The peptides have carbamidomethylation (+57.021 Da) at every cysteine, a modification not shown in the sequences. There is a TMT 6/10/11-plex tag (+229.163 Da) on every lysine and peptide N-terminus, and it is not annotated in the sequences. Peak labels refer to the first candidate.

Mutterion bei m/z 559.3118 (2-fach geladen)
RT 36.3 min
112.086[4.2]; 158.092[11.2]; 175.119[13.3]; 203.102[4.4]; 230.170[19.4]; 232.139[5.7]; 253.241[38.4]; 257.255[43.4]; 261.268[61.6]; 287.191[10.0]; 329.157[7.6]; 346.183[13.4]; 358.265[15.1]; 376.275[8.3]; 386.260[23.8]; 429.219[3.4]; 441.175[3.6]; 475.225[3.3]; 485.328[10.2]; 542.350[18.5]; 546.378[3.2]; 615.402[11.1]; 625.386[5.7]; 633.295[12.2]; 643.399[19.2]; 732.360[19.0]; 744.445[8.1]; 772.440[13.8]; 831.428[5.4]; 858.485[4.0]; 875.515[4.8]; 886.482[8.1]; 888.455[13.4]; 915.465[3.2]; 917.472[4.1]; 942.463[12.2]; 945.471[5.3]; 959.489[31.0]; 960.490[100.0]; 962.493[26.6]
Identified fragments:
175.119 y1 +R
232.139 y2 +G
346.183 y3 +N
475.225 y4 +E
633.295 y6 +GT
732.360 y7 +V
831.428 y8 +V
287.191 b1 +G
386.260 b2 +V
485.328 b3 +V
542.350 b4 +G
643.399 b5 +T
772.440 b6 +E
886.482 b7 +N
158.092 y1-17
329.157 y3-17
625.386 b5-18
358.265 a2
615.402 a5
744.445 a6
858.485 a7
112.086 immonium R-17
230.170 whole tag
Candidate sequences:
1. GVVGTENGR	very high
Modified residues: only the fixed ones | Chemical formula: C43[13C]4H81N14[15N]O16 | Monoisotopic mass: 1116.6090 Da | Explained intensity: 42% | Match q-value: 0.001 | From protein: Transglutaminase-like domain-containing protein (MGAL_10B086807, A0A8B6H439) | Precursor neutral mass: 1116.609 Da

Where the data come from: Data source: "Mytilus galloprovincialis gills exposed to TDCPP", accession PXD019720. Source species: Mytilus galloprovincialis. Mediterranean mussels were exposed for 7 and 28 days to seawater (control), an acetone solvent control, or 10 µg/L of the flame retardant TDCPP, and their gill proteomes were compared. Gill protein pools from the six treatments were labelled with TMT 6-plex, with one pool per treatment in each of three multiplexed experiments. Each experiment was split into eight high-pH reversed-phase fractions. Sample details: run type: fraction series; material: gills; mixed conditions: control, solvent control (acetone) and TDCPP 10 µg/L at 7 and 28 days; extract: high pH reversed-phase peptide fraction; fraction: fraction 2. Peptides were produced with trypsin as the protease. Mass spectrometer used: LTQ Orbitrap Elite.